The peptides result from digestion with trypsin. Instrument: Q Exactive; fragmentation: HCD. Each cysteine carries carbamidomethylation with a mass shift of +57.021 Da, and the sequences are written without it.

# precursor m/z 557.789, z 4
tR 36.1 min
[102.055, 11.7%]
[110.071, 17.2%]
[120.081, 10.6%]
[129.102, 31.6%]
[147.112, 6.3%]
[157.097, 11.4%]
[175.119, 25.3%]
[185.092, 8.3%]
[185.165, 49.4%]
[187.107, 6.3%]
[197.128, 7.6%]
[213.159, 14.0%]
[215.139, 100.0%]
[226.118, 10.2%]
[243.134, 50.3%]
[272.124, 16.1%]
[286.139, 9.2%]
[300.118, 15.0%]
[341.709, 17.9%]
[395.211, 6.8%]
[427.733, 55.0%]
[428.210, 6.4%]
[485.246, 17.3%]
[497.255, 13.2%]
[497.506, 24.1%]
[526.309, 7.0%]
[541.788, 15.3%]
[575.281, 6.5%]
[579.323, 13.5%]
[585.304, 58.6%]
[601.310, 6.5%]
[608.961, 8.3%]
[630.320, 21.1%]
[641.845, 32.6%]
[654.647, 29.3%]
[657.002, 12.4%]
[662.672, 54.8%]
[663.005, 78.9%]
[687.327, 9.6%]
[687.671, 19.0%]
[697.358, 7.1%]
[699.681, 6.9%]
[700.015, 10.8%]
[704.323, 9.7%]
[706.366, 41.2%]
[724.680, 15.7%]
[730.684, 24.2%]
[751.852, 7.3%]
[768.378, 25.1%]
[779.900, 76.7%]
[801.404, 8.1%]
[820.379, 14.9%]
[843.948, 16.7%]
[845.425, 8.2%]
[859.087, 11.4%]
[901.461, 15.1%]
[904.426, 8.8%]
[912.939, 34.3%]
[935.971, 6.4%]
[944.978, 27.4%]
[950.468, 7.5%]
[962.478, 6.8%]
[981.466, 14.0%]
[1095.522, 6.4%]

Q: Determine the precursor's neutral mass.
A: Computed: 2227.127 Da. Method: (m/z − 1.00728) × 4.

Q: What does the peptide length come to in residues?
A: The peptide is 19 residues long.

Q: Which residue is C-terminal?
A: Arginine, symbol R.

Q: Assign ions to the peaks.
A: y1 175.119 | y4 526.309 | y5++ 341.709 | y7++ 427.733 | y8++ 485.246 | y9++ 541.788 | y10++ 585.304 | y11++ 641.845 | y12++ 706.366 | y13++ 779.900 | y14++ 843.948 | y15++ 901.461 | y15+++ 601.310 | y16++ 944.978 | y17+++ 662.672 | y17++++ 497.255 | b2 243.134 | y12-H2O++ 697.358 | y16-H2O++ 935.971 | a2 215.139 | int. PS-CO 157.097 | int. PS 185.092 | int. IDG 286.139 | int. PSD 300.118 | int. PSDKF 575.281 | int. PSDKFE 704.323 | immonium E 102.055 | immonium H 110.071 | immonium F 120.081 | y17++++ 13C 497.506 | y17+++ 13C 663.005

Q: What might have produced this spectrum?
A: LEPSDKFEISIDGDRHTLR
P(correct): 0.99